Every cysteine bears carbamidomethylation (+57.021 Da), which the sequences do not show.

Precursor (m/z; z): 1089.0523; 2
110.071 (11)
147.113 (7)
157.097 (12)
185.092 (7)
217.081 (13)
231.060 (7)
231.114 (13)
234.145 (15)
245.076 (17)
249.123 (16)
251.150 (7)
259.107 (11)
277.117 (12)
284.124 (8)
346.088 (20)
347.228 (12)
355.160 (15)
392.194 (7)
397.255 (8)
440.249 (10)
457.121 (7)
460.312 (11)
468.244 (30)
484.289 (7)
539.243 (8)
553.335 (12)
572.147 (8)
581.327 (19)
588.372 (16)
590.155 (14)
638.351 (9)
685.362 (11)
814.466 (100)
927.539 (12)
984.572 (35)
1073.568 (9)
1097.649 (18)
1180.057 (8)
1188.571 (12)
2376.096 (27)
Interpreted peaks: y1 147.113, y2 234.145, a2 249.123, b2-H2O 259.107, b2 277.117, internal-PEG 284.124, y3 347.228, internal-PEGA 355.160, y4 460.312, internal-PEGAL 468.244, internal-PEGALI 581.327, y6 588.372, y8 814.466, y10 984.572, y11 1097.649
Candidate sequences:
* EFETSNGDSLLGLPEGALISK, high
Theoretical neutral mass: 2176.0899 Da; Precursor error: +0.0 ppm
Probable co-eluting peptide: DEDDDLVSPPNTEGNQWYDFLQNSSHLK (3+), giving b2 245.076, y3 397.255, y4 484.289, b5 590.155, y6 685.362, y9 1073.568

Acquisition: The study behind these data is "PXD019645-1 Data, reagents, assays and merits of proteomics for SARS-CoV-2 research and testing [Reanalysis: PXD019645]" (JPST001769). Digestion of the proteins employed trypsin. Mass spectrometer used: Orbitrap Fusion Lumos.